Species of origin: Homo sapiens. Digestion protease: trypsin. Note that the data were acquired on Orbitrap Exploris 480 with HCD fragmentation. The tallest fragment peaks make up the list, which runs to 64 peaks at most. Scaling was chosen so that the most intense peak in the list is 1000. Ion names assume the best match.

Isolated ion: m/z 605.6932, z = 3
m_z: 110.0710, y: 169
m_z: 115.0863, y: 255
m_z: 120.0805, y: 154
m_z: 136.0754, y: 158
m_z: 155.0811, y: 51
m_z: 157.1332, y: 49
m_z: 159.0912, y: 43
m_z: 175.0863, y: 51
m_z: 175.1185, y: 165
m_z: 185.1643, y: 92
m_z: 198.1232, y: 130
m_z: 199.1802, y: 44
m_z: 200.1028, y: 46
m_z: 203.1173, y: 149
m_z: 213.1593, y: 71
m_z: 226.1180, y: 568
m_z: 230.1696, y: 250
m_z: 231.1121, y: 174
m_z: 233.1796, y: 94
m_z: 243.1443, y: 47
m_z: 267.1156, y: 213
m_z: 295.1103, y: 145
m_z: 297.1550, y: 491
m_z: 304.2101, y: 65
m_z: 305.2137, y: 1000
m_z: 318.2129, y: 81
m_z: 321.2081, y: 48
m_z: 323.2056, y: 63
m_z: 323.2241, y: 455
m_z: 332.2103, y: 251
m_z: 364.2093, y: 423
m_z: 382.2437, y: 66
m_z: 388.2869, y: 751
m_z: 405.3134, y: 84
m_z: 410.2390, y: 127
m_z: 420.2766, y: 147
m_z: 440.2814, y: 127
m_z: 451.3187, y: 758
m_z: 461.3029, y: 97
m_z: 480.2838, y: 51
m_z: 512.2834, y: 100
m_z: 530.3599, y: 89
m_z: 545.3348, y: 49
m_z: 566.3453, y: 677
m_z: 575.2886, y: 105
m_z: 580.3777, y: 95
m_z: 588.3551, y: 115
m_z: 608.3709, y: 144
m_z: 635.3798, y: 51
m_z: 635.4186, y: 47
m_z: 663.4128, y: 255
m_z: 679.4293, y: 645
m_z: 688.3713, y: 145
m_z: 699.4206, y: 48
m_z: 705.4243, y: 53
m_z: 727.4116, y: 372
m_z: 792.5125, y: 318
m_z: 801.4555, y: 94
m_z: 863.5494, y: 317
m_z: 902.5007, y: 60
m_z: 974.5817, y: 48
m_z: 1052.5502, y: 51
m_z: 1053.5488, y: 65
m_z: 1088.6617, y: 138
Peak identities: 451.3187 -> y(1) | 566.3453 -> y(2) | 679.4293 -> y(3) | 792.5125 -> y(4) | 863.5494 -> y(5) | 1088.6617 -> y(7) | 295.1103 -> b(2) | 727.4116 -> b(3) | 364.2093 -> b(3) 2+ | 512.2834 -> b(6) 2+ | 974.5817 -> y(6)-NH3 | 231.1121 -> b(2)-CH4SO | 663.4128 -> b(3)-CH4SO | 267.1156 -> a(2) | 699.4206 -> a(3) | 297.1550 -> PQA internal | 410.2390 -> PQAL internal | 120.0805 -> immonium F | 305.2137 -> whole tag
Putative peptide: M[+15.9949]FK[+304.2071]PQALLDK[+304.2071]
Confidence: near certain
Alternatives: none in contention
PTMs: oxidation on M1, a TMTpro tag on K3 and a TMTpro tag on K10
Formula: C71[13C]14H141N15[15N]4O21S
Monoisotopic mass: 1814.0621 Da
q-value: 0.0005
Source protein: Fermitin family homolog 2 (FERMT2, Q96AC1)
Protein's organism: Homo sapiens
Residues whose order the peaks leave open: M1-F2, P4-Q5